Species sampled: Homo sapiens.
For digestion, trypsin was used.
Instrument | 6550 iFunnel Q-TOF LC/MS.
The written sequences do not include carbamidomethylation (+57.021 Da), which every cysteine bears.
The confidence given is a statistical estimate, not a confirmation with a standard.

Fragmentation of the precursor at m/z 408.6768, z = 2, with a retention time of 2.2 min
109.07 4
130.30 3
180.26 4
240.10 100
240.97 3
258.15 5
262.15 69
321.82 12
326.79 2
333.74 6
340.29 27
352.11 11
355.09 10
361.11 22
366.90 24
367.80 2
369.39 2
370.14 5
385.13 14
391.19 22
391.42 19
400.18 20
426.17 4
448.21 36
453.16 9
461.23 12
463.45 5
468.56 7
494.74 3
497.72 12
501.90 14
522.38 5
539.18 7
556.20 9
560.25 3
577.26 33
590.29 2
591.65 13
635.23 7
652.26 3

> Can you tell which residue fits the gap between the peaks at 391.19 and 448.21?
The residue matching the gap of 57.02 is glycine (G), residue mass 57.02.

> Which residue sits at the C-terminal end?
Arginine, written R.

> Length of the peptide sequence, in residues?
The peptide has 7 residues.

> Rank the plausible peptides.
(pyro)-QQEGESR
Reliability: good, 95%

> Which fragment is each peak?
240.10 -> b2, 262.15 -> y2, 352.11 -> b3-NH3, 391.19 -> y3, 426.17 -> b4, 448.21 -> y4, 577.26 -> y5